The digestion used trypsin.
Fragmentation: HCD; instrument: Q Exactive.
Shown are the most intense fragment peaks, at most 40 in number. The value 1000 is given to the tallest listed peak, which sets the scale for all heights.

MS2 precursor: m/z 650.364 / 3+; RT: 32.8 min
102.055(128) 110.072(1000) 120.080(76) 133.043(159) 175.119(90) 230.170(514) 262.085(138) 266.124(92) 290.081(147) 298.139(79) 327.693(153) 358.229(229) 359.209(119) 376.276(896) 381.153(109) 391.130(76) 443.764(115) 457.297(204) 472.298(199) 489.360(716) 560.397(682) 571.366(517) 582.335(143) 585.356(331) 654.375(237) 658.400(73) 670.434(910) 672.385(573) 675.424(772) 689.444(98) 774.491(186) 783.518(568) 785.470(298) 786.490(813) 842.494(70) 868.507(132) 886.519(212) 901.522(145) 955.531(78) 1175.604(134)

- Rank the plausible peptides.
  * (tmt)-QVQSLTC(cam)EVDALK(tmt) | 99%

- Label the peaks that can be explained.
  y1 at 376.276, y2 at 489.360, y3 at 560.397, y4 at 675.424, y5 at 774.491, b1 at 358.229, b2 at 457.297, b3 at 585.356, b4 at 672.385, b5 at 785.470, b6 at 886.519, y4-NH3 at 658.400, b4-H2O at 654.375, b6-H2O at 868.507, int(TC(cam)) at 262.085, int(C(cam)E) at 290.081, int(TC(cam)E) at 391.130, immonium E at 102.055, immonium C(cam) at 133.043, cleaved tag at 230.170

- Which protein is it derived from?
  Vimentin (VIM, P08670), residues 322 to 334.

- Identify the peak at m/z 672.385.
  m/z: 672.385 | Ion: b4 | Description: the first 4 residues (QVQS), charge 1+

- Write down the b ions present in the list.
  b1, b2, b3, b4, b5 and b6.